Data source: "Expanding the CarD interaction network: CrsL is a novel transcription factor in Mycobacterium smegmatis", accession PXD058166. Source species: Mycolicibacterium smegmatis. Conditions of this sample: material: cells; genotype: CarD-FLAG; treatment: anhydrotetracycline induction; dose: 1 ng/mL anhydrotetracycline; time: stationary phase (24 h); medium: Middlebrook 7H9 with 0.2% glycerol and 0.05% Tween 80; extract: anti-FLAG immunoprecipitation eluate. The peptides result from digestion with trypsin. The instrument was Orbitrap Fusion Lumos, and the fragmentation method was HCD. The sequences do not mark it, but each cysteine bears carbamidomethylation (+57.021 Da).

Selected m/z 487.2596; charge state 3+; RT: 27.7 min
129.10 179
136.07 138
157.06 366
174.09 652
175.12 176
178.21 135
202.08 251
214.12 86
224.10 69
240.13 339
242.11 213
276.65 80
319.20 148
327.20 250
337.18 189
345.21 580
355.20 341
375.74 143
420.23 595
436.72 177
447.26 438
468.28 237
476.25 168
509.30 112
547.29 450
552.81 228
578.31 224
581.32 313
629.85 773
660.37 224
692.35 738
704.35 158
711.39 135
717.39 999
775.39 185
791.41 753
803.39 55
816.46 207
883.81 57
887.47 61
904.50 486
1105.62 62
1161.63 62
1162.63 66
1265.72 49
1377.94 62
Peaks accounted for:
  175.12 y1
  447.26 y4
  578.31 y5
  692.35 y6
  791.41 y7
  904.50 y8
  509.30 y9++
  552.81 y10++
  1161.63 y11
  581.32 y11++
  629.85 y12++
  420.23 y12+++
  202.08 b2
  887.47 y8-NH3
  174.09 a2
  214.12 internal VN
  224.10 internal SPG-H2O
  242.11 internal SPG
  327.20 internal IVN
  355.20 internal PGSI
  468.28 internal PGSII
  1162.63 y11 M+1
Leading candidate: NSPGSIIVNMSGKR
Conf.: very high
Modifications: none
Formula: C60H106N20O20S
Theoretical neutral mass: 1458.7613 Da
Measured neutral mass: 1458.757 Da
Probably mixed in: GTVGIAMPTK [z=2] - y3 345.21, y4 476.25, y5 547.29, y6 660.37, y7 717.39, y8 816.46